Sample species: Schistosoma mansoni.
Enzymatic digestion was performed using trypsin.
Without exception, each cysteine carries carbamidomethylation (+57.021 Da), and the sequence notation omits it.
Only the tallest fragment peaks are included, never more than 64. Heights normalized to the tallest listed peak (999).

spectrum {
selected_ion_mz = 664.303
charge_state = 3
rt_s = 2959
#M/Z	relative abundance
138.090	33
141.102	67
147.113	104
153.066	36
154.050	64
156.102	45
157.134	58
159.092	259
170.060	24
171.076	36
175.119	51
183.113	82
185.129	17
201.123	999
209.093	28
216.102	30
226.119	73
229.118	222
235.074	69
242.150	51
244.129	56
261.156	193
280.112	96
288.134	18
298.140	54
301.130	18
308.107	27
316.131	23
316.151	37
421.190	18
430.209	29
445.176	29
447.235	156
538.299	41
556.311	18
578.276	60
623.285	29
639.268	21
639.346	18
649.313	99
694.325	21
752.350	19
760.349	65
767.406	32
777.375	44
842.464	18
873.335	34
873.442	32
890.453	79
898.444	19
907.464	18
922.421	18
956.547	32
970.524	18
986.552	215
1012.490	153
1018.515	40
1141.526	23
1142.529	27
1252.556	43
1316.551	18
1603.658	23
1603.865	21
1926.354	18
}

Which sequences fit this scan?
{"DLSM[+15.9949]VCNHQIQAMWNK": 0.99}

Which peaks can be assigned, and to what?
{"y1": 147.113, "y2": 261.156, "y3": 447.235, "y4": 578.276, "y5": 649.313, "y6": 777.375, "y7": 890.453, "y8": 1018.515, "b2": 229.118, "b3": 316.151, "y2-NH3": 244.129, "y3-NH3": 430.209, "y6-NH3": 760.349, "b3-H2O": 298.140, "b4-H2O": 445.176, "a2": 201.123, "int SM[+15.9949]": 235.074, "int QI": 242.150, "int WN": 301.130, "immonium W": 159.092}

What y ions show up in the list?
y1, y2, y3, y4, y5, y6, y7 and y8.

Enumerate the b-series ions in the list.
b2 and b3.

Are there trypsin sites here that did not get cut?
No site was missed.